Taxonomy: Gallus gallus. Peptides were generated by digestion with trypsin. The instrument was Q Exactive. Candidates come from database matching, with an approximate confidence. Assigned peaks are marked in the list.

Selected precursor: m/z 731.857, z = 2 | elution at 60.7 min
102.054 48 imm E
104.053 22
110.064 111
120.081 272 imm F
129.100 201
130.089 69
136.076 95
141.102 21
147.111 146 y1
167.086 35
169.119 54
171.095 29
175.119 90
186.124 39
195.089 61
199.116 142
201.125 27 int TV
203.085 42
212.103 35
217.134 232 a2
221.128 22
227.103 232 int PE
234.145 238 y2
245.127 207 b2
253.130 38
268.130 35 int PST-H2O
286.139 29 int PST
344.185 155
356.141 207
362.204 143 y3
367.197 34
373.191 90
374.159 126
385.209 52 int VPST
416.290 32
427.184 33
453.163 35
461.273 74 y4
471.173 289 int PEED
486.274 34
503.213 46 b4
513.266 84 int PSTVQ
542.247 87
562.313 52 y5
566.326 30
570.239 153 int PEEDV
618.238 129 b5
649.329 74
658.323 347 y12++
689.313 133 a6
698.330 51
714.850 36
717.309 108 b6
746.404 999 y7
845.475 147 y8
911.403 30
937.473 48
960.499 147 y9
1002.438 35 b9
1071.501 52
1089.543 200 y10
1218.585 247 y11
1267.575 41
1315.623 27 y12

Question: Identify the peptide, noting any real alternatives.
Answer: FPEEDVPSTVQSK
Match probability: 0.99

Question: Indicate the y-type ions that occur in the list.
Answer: y1, y2, y3, y4, y5, y7, y8, y9, y10, y11 and y12.